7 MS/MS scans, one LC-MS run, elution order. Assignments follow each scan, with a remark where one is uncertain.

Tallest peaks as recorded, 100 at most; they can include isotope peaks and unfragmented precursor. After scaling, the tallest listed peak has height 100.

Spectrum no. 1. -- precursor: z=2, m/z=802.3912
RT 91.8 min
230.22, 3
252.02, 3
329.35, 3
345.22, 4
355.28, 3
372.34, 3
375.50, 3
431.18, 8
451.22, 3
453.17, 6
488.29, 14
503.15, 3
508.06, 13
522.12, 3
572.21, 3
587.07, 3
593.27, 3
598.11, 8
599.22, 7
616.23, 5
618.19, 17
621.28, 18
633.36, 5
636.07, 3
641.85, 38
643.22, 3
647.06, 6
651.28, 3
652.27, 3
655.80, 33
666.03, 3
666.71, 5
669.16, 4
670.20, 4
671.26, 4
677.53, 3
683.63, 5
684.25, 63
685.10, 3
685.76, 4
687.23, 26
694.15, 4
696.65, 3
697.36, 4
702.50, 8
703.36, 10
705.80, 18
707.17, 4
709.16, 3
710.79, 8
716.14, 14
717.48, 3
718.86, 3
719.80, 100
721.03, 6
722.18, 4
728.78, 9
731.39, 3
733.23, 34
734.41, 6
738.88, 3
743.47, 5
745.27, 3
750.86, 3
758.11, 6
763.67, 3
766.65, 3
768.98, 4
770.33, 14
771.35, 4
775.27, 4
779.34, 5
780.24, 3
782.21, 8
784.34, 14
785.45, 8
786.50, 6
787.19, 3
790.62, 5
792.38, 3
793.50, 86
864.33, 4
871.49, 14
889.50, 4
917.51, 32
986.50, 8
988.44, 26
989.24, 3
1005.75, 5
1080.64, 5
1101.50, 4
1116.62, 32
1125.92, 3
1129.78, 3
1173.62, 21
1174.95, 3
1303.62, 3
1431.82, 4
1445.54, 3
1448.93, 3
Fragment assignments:
719.80 b13 2+
793.50 prec-H2O 2+
684.25 b12 2+
733.23 b5
655.80 b11 2+
1116.62 b9
917.51 b7
988.44 b8
687.23 y7
1173.62 b10
618.19 b4
871.49 y9
488.29 y5
431.18 y4
986.50 y10
734.41 b5 isotope
889.50 a7
1101.50 y11
372.34 b2
1303.62 y13
First choice: (tmt)-AAMDDAIAQGHGAF, probability 0.99
Elemental formula: C66[13C]4H107N18[15N]O22S
Protein: Mast cell surface antigen-1 (PAPYR_2747, A0ABQ8UVW8)
Location: 87-100

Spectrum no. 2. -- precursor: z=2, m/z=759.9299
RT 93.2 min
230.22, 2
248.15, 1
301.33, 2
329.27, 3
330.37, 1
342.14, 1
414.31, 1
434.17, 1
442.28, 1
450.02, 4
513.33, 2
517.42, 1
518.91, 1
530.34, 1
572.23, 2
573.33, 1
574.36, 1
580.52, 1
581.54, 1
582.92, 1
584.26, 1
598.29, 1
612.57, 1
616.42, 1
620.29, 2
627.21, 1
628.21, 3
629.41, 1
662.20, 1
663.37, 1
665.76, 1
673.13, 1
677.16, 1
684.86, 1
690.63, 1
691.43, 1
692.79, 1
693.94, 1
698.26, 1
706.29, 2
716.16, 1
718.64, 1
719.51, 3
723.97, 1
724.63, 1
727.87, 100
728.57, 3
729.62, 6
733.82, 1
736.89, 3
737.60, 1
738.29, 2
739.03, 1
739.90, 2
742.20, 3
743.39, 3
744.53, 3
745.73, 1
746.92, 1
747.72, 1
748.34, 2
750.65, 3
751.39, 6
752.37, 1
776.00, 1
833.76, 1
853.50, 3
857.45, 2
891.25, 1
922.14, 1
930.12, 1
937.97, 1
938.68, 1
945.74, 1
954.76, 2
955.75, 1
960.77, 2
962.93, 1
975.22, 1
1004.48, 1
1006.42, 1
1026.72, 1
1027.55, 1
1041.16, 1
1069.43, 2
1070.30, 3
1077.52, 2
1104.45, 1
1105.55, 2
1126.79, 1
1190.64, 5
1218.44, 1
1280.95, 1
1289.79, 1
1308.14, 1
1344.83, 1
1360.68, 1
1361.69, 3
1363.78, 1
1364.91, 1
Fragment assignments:
1190.64 y10
728.57 b5
329.27 b1
857.45 b6
First choice: (tmt)-VLANTQ(deam)M(ox)NLLR, probability 0.50; else (tmt)-VLAN(deam)TQM(ox)NLLR, probability 0.40
The doubt is over which residue is modified.
Protein: 60S ribosomal protein L3 (PAPYR_9099, A0ABQ8UBZ4)
Location: 155-165

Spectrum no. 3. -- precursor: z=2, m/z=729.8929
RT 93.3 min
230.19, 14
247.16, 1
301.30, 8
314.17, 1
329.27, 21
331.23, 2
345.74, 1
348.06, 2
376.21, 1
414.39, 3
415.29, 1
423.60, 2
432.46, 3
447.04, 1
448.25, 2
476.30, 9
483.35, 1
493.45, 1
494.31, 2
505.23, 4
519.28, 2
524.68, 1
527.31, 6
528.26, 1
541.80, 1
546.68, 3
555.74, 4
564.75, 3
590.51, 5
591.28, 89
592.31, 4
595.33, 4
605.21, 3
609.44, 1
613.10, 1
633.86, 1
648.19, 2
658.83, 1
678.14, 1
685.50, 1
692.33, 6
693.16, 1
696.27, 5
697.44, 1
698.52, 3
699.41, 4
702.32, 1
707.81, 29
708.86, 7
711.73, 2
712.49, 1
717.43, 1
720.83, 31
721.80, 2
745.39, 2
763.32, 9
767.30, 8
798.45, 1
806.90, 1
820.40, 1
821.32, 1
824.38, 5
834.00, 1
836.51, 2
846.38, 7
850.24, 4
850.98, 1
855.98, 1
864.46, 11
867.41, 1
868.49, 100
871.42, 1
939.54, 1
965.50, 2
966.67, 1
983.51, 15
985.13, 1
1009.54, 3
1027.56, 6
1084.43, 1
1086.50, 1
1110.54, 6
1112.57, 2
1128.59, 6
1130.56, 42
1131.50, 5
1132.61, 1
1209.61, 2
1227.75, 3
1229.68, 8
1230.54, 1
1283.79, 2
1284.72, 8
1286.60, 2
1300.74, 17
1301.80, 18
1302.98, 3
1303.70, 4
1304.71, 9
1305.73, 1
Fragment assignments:
868.49 y8
591.28 b3
1130.56 y10
720.83 prec-H2O 2+
329.27 b1
983.51 y9
864.46 b6
763.32 b5
476.30 b2
301.30 a1
1284.72 b10
767.30 y7
846.38 b6-H2O
1027.56 b7
692.33 b4
1110.54 b8-H2O
1128.59 b8
1131.50 y10 isotope
696.27 y6
592.31 b3 isotope
595.33 y5
1227.75 b9
414.39 y4-H2O
1009.54 b7-H2O
1209.61 b9-H2O
965.50 y9-H2O
1112.57 y10-H2O
697.44 y6 isotope
693.16 b4 isotope
415.29 y4-H2O isotope
966.67 y9-H2O isotope
First choice: (tmt)-VFDTATYTVGR, probability 0.99
Elemental formula: C63[13C]4H104N15[15N]O20
Protein: Transmembrane CLPTM1 family protein (PAPYR_3652, A0ABQ8UM54)
Location: 225-235

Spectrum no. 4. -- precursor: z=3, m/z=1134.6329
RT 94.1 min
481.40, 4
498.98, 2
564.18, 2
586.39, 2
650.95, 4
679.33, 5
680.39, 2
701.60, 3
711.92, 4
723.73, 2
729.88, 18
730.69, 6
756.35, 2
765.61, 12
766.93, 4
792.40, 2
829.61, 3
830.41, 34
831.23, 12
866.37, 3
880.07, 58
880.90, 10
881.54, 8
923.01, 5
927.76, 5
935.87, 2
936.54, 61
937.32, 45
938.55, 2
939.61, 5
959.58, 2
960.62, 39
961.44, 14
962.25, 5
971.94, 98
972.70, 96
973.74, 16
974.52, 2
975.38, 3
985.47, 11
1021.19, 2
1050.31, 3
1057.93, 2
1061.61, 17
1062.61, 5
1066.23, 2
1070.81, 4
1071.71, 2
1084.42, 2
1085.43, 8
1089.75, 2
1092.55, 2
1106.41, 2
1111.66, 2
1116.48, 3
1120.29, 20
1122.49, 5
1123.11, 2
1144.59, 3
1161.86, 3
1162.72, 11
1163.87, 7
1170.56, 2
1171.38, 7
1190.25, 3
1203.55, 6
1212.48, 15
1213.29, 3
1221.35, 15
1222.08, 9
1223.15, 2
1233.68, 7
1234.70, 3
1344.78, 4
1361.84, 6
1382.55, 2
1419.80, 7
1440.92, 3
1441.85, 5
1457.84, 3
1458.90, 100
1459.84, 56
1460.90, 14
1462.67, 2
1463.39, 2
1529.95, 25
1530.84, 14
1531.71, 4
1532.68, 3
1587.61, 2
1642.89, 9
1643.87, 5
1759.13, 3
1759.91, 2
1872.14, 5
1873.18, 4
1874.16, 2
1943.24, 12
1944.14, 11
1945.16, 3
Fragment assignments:
1458.90 y12
971.94 b14 2+
880.07 b12 2+
1459.84 y12 isotope
960.62 y7
830.41 b11 2+
1529.95 y13
1120.29 b17 2+
729.88 y12 2+
1061.61 y8
1221.35 b19 2+
1212.48 b19-H2O 2+
961.44 y7 isotope
765.61 y13 2+
1943.24 b14
1162.72 y9
1944.14 b14 isotope
1642.89 y14 or b11-NH3
1163.87 y9 isotope
1233.68 y10
679.33 y4
1441.85 y12-NH3
1872.14 b13
1062.61 y8 isotope
1873.18 b13 isotope
650.95 b8 2+
1344.78 y11-NH3
1234.70 y10 isotope
701.60 b9 2+
1440.92 y12-H2O
1759.13 b12
680.39 y4 isotope
First choice: (tmt)-K(tmt)SVAQQAETEEVIAPQATTPAIDTSK(tmt) as its M+1 isotope, probability 0.99
Elemental formula: C139[13C]12H253N34[15N]3O50
Protein: Centromere/microtubule-binding protein cbf5 (PAPYR_3224, A0ABQ8UN45)
Location: 4-29

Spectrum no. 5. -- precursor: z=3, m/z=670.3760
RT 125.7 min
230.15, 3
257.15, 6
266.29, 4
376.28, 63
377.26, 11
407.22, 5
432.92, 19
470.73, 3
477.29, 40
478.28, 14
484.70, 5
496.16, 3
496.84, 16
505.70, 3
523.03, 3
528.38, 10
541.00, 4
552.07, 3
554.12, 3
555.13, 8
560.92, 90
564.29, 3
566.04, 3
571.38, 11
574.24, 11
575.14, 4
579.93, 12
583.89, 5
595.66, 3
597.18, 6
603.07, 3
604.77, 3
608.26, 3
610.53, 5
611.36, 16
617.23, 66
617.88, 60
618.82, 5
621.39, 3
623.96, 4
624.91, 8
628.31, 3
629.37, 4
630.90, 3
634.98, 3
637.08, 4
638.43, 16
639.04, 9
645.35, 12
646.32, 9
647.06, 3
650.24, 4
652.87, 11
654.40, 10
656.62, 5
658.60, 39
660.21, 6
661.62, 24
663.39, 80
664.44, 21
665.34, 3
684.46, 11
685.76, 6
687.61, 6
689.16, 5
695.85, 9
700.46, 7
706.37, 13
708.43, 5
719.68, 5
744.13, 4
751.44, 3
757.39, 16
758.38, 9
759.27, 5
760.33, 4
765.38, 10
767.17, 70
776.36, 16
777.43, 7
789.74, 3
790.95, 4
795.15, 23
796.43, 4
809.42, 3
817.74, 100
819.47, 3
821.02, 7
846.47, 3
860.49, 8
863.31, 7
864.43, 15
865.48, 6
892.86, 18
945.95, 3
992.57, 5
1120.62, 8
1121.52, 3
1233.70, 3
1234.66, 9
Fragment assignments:
817.74 b12 2+
560.92 b8 2+
663.39 y3
767.17 b11 2+
617.23 b9 2+
376.28 y1
477.29 y2
664.44 y3 isotope
432.92 b6 2+
496.84 b7 2+
776.36 y4
864.43 b6
478.28 y2 isotope
645.35 y3-H2O
377.26 y1 isotope
765.38 b5
1120.62 b8
777.43 y4 isotope
865.48 b6 isotope
992.57 b7
650.24 b4
1121.52 b8 isotope
1233.70 b9
First choice: (tmt)-AQ(deam)GYDVQQLIWTK(tmt), probability 0.90
Elemental formula: C87[13C]8H147N19[15N]2O26
Protein: Membrane protein (PAPYR_5999, A0ABQ8ULF5)
Location: 250-262

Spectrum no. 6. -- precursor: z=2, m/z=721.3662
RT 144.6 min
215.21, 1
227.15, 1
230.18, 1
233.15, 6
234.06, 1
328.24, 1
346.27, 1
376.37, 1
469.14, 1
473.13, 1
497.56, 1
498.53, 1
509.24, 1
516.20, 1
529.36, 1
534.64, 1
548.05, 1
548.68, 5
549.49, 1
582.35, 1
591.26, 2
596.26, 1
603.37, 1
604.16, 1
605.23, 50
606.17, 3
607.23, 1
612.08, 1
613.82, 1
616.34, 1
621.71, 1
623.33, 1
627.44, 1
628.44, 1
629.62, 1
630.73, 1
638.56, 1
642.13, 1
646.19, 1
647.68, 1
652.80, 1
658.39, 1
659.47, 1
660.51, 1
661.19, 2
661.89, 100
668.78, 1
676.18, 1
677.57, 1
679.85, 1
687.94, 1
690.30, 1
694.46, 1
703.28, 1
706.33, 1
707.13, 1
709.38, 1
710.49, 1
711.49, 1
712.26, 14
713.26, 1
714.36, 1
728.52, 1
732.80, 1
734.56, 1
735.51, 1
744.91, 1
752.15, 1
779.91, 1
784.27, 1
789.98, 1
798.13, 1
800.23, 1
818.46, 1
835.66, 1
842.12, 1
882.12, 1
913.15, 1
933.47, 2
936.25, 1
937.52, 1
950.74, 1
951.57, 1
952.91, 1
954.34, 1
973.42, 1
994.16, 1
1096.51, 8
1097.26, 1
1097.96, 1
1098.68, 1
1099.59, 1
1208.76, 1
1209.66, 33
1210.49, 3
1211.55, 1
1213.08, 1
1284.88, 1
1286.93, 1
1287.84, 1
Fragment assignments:
1209.66 b7
712.26 prec-H2O 2+
1096.51 b6
233.15 y2
1210.49 b7 isotope
First choice: (tmt)-WIEC(cam)DYIIT, probability 0.90
Elemental formula: C64[13C]4H101N12[15N]O19S
Protein: dihydropyrimidine dehydrogenase (NADP(+)) (PAPYR_2780, A0ABQ8UP25)
Location: 422-430

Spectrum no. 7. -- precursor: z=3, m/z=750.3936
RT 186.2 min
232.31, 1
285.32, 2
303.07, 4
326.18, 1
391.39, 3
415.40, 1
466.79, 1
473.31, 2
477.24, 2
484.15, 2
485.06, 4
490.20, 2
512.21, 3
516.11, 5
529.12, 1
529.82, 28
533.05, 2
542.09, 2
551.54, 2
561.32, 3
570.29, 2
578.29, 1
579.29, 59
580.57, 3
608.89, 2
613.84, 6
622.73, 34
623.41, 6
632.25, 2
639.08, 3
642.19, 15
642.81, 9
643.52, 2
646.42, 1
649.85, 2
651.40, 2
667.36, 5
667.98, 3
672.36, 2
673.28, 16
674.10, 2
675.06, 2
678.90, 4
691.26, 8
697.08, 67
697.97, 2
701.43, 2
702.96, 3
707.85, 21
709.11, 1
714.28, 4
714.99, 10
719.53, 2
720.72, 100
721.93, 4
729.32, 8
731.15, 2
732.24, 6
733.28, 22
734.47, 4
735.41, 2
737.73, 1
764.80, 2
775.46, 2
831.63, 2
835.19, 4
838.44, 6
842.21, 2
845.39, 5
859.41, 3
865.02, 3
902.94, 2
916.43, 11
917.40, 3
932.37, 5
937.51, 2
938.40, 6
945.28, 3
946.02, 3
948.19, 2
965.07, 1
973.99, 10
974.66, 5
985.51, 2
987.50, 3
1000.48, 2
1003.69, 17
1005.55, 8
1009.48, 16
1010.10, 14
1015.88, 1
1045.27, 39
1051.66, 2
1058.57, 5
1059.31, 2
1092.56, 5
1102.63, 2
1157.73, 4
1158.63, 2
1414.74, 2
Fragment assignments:
579.29 b9 2+
1045.27 b19 2+
622.73 b10 2+
529.82 b8 2+
733.28 b5
707.85 b12 2+
1009.48 b18 2+
642.19 b11-H2O 2+
973.99 b17 2+
1005.55 y11
838.44 b14 2+
1058.57 b8
1092.56 y12
734.47 b5 isotope
1157.73 b9
303.07 y4
1414.74 b12
651.40 b11 2+
902.94 b15 2+
1158.63 b9 isotope
First choice: (tmt)-GFEGLPDLVSGLNFEAAAAAA, probability 0.90
Elemental formula: C99[13C]4H158N23[15N]O32
Protein: Nascent polypeptide-associated complex subunit beta (PAPYR_10044, A0ABQ8U6W8)
Location: 116-136

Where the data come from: Organism: Paratrimastix pyriformis. Sample conditions: material: cells; tmt channels: differential centrifugation subcellular fractions (LOPIT). Proteins were digested with trypsin. Setup: Orbitrap Fusion, CID. Fragment m/z values are accurate only to about 0.5.